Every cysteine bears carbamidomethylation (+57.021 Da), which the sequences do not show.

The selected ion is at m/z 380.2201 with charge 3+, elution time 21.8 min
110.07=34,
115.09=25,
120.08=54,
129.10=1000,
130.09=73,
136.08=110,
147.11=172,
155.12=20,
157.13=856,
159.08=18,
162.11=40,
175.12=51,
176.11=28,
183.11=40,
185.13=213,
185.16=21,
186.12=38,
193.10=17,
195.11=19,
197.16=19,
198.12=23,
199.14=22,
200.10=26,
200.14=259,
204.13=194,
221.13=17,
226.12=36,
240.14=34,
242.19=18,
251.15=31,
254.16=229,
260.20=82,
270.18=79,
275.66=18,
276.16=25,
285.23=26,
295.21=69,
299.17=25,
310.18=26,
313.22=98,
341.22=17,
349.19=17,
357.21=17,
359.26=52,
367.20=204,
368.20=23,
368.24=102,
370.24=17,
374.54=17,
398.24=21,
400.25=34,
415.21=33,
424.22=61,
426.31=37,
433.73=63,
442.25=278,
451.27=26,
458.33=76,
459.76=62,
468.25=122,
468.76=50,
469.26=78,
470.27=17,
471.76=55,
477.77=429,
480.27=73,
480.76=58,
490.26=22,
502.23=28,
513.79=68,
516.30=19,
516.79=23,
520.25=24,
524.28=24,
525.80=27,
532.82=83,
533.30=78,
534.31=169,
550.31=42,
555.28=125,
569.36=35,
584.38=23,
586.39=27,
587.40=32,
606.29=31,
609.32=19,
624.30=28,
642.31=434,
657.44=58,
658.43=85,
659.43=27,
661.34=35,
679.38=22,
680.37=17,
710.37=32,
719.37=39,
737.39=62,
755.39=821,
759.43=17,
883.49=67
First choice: ALAKLSSTYGK, probability 99%
PTMs: none; Neutral mass: 1137.638 Da; Order not fixed by the main ion series: none
Assignments:
129.10	y1-H2O
130.09	y1-NH3
136.08	immonium Y
147.11	y1
157.13	a2
185.13	b2
186.12	y2-H2O
200.14	internal-AK
204.13	y2
242.19	internal-KL
313.22	internal-LAK
349.19	y3-H2O
367.20	y3
374.54	precursor-NH3+++
400.25	internal-AKLS
426.31	internal-LAKL
433.73	y8-NH3++
442.25	y8++
468.25	y4
468.76	y9-H2O++
469.26	y9-NH3++
477.77	y9++
525.80	y10-NH3++
534.31	y10++
555.28	y5
584.38	b6
624.30	y6-H2O
642.31	y6
737.39	y7-H2O
755.39	y7
883.49	y8

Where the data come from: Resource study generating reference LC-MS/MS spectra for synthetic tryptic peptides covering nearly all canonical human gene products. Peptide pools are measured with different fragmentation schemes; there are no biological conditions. Recorded for this sample: run type: standard. How were the ions fragmented? By HCD. The peptides are synthetic standards.